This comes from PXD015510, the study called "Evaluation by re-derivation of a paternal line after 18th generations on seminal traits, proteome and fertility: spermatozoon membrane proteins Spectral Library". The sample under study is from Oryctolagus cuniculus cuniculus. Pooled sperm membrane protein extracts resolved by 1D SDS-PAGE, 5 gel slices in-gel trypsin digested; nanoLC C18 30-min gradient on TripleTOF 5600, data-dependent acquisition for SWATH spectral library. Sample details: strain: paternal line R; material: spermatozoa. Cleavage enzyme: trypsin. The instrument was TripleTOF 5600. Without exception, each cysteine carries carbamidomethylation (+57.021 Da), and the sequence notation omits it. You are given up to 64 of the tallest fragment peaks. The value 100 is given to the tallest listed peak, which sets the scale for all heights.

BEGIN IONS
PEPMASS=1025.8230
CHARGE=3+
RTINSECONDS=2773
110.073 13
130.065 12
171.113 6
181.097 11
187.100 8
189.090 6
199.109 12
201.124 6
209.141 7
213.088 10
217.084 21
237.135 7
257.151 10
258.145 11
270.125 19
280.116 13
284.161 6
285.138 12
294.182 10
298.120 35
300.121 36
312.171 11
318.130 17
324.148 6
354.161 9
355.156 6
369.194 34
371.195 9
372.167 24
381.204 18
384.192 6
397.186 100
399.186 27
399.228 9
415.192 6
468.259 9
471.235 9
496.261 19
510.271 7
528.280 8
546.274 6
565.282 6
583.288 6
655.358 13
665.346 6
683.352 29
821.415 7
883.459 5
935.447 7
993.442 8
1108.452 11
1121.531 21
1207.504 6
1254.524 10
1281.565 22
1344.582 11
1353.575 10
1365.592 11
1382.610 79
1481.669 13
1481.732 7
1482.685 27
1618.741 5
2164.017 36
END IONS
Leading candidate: [Gln->pyro-Glu]-QWVVSETVPTISFHVTCGENFRQDQK
Reliability: good, 90%
Modified residues: cyclisation to pyroglutamate on the N-terminus; Theoretical neutral mass: 3074.4556 Da; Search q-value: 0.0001; Taxon: Oryctolagus cuniculus; Order taken from the database: Q1-W2, E6-V8, P9-F13, G18-N20, F21-K26
Peak assignments:
821.42	y6
1121.53	y9
1281.57	y10
1382.61	y11
1481.67	y12
1618.74	y13
2164.02	y18
298.12	b2
397.19	b3
496.26	b4
583.29	b5
258.15	y2-NH3
1365.59	y11-NH3
565.28	b5-H2O
270.13	a2
369.19	a3
468.26	a4
171.11	internal PT-CO
181.10	internal PT-H2O
199.11	internal PT
201.12	internal TV
209.14	internal HV-CO
217.08	internal SE
237.14	internal HV
300.12	internal SET-H2O
318.13	internal SET
372.17	internal SFH
471.24	internal SFHV
546.27	internal NFRQ
683.35	internal PTISFH
110.07	H immonium